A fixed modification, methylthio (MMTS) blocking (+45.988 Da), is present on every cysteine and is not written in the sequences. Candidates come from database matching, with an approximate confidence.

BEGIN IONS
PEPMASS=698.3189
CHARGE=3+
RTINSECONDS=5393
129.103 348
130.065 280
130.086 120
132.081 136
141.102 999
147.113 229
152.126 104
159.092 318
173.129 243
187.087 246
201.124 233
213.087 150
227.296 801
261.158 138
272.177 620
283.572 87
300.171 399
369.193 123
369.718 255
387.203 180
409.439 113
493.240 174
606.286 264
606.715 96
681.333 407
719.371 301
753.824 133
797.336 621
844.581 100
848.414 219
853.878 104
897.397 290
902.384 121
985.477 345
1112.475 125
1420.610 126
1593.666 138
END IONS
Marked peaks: 129.10 is y1-H2O+, 130.09 is y1-NH3+, 147.11 is y1+, 159.09 is Imm-W, 173.13 is internal SL-CO, 201.12 is internal SL, 261.16 is y2+, 272.18 is a2+, 300.17 is b2+, 369.19 is b3-H2O+, 387.20 is b3+, 493.24 is y9++, 606.29 is y6+, 719.37 is y7+, 753.82 is y14++, 797.34 is y15++, 848.41 is y8+, 853.88 is y16++, 897.40 is y17++, 985.48 is y9+, 1593.67 is y15+
Top hit: LWSLSSGDCIHELSNSGNK
Estimated confidence: 99%
Chemical formula: C87H137N25O31S2; Calculated monoisotopic mass: 2091.9354 Da; Bond coverage: 10 of 18; Observed mass: 2091.935 Da

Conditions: Taxonomy: Arabidopsis thaliana. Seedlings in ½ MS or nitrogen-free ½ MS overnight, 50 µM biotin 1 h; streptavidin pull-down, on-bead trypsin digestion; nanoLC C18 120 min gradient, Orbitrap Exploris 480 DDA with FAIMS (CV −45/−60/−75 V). Enzyme used for proteolysis: trypsin. For these measurements the instrument was Orbitrap Exploris 480 and fragmentation was done by HCD.